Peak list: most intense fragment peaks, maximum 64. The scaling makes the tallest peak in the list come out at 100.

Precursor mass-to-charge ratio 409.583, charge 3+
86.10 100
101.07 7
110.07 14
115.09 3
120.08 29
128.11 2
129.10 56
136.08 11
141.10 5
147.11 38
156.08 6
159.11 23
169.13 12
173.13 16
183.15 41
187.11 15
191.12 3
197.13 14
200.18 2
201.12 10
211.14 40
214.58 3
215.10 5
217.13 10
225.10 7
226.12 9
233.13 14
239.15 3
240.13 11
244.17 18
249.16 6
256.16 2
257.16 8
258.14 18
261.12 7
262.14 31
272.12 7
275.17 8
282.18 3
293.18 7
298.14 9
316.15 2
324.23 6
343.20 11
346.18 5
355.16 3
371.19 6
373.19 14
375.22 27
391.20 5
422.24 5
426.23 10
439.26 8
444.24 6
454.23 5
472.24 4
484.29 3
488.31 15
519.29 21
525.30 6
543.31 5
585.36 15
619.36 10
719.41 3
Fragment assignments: {"y1 +K": 147.11, "y2 +D": 262.14, "y3 +L": 375.22, "y4 +L": 488.31, "y5 +P": 585.36, "y5^2": 293.18, "b3 +VKD": 343.20, "b5 +VT": 543.31, "y1-18": 129.10, "b2-17": 211.14, "b5-18": 525.30, "internal DVT-18": 298.14, "internal DVT": 316.15, "internal PLL": 324.23, "internal PLLD": 439.26, "internal KDVT": 444.24, "L/I immonium": 86.10}
Peptide call: VKDVTVPLLDK, probability 0.98
Elemental formula: C56H99N13O17
Backbone bonds with an ion: 7 of 10

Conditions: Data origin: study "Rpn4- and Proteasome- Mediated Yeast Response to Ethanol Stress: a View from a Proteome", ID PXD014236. Taxonomy: Saccharomyces cerevisiae. Sample details: medium: YPD. The enzyme used for digestion was trypsin. Mass spectrometer used: Q Exactive HF.